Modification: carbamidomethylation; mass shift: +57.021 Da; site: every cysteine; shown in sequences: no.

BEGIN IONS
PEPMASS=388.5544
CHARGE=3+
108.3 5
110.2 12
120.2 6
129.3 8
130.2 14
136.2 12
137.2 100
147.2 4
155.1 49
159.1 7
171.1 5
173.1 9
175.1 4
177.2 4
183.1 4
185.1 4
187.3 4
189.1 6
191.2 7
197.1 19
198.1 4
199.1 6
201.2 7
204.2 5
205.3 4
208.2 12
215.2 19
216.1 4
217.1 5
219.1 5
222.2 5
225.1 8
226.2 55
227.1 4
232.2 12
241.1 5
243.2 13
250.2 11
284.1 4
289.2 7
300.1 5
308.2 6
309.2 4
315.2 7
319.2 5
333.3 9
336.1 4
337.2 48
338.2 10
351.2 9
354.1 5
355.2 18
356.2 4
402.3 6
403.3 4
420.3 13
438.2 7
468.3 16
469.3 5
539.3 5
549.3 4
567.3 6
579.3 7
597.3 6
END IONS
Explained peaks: 137.2 y_1-H2O, 155.1 y_1, 208.2 y_2-H2O, 222.2 a_2, 226.2 y_2, 232.2 b_2-H2O, 250.2 b_2, 333.3 b_3-H2O, 337.2 y_3-H2O, 351.2 b_3, 355.2 y_3, 356.2 y_3 M+1, 420.3 b_4-H2O, 438.2 b_4, 468.3 y_4, 469.3 y_4 M+1, 567.3 b_5, 597.3 y_5
Possible identities:
1) K(+8.01)LTSEEIEAK(+8.01) - 0.99
Elemental formula: C37[13C]12H86N8[15N]4O19
Mass error: -0.2 ppm
Bond coverage: 8 of 9
Source protein: Cullin-5 (CUL5, Q93034)
Position in protein: 424-433
Species: Homo sapiens
Observed mass: 1162.641 Da
Stretches of unproven order: K1-L2

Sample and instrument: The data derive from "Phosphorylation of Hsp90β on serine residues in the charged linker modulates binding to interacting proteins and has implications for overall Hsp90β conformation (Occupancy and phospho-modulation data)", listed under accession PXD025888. The sample derives from Homo sapiens. Mass spectrometer: Orbitrap Fusion. Fragments were measured at unit resolution, so match them within 0.5 m/z.